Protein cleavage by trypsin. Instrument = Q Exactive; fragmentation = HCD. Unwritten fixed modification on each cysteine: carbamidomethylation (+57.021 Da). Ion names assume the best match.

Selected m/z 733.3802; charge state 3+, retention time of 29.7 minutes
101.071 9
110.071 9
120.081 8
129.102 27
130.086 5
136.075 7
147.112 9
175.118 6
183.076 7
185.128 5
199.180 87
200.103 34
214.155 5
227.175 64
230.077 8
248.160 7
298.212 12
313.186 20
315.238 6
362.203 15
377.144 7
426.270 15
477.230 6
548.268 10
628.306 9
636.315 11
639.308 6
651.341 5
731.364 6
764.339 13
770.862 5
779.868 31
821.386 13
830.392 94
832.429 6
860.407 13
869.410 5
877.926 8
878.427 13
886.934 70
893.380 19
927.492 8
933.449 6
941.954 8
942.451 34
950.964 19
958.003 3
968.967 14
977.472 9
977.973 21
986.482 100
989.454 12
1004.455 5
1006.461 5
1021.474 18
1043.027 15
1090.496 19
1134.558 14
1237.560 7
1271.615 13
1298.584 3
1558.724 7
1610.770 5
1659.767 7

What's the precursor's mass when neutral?
Evaluating 3 × (m/z − 1.00728) gives 2197.119 Da.

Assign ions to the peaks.
147.112 y1, 248.160 y2, 362.203 y3, 477.230 y4, 548.268 y5, 764.339 y7, 893.380 y8, 1021.474 y9, 1134.558 y10, 1271.615 y11, 636.315 y11++, 1558.724 y14, 779.868 y14++, 1659.767 y15, 830.392 y15++, 886.934 y16++, 950.964 y17++, 986.482 y18++, 1043.027 y19++, 227.175 b2, 298.212 b3, 426.270 b4, 129.102 y1-H2O, 130.086 y1-NH3, 1004.455 y9-NH3, 770.862 y14-H2O++, 821.386 y15-H2O++, 877.926 y16-H2O++, 878.427 y16-NH3++, 941.954 y17-H2O++, 942.451 y17-NH3++, 977.472 y18-H2O++, 977.973 y18-NH3++, 199.180 a2, 185.128 int LA, 200.103 int AQ, 230.077 int DN, 313.186 int LAQ, 101.071 immonium Q, 110.071 immonium H

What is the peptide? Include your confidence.
ILAQITGTEHLKESEADNTK
Estimated probability: 99%

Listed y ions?
y1, y2, y3, y4, y5, y7, y8, y9, y10, y11, y14, y15, y16, y17, y18 and y19.

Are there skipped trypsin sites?
It contains 1, located after K12.

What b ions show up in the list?
b2, b3 and b4.